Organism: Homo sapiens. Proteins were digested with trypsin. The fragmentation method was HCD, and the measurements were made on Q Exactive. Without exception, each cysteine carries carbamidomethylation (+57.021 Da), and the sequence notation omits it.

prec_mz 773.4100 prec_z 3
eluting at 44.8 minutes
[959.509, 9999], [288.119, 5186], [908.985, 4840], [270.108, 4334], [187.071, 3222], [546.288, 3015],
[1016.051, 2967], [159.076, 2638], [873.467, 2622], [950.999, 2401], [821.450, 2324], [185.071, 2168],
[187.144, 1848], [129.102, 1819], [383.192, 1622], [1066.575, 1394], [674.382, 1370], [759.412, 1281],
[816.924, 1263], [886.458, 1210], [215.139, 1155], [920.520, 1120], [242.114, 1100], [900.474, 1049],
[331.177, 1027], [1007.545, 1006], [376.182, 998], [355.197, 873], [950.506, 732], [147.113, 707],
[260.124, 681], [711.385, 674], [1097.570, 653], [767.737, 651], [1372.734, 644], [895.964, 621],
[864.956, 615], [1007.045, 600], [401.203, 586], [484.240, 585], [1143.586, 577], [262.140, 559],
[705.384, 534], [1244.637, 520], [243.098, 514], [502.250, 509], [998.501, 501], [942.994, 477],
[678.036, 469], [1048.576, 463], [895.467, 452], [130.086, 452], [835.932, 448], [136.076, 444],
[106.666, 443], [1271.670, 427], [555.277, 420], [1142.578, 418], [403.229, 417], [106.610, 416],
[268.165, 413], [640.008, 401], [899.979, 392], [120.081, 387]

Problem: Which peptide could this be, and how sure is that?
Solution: DATLTALDRGQQQVFKGLNDK, very high, 99%

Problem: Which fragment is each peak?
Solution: 120.08: imm(F), 129.10: y1-H2O, 130.09: y1-NH3, 147.11: y1, 159.08: a2, 187.07: b2, 187.14: internal TL-CO, 215.14: internal TL, 260.12: a3, 262.14: y2, 270.11: b3-H2O, 288.12: b3, 376.18: y3, 383.19: b4-H2O, 401.20: b4, 484.24: b5-H2O, 502.25: b5, 546.29: y5, 555.28: b6-H2O, 674.38: y6, 711.39: y19^3, 759.41: y13^2, 767.74: p-NH3^3, 816.92: y14^2, 821.45: y7, 864.96: y15-NH3^2, 873.47: y15^2, 899.98: y16-H2O^2, 900.47: y16-NH3^2, 908.99: y16^2, 920.52: y8, 950.51: y17-H2O^2, 951.00: y17-NH3^2, 959.51: y17^2, 1007.05: y18-H2O^2, 1007.55: y18-NH3^2, 1016.05: y18^2, 1048.58: y9, 1066.58: y19^2, 1142.58: b11, 1143.59: b11 isotope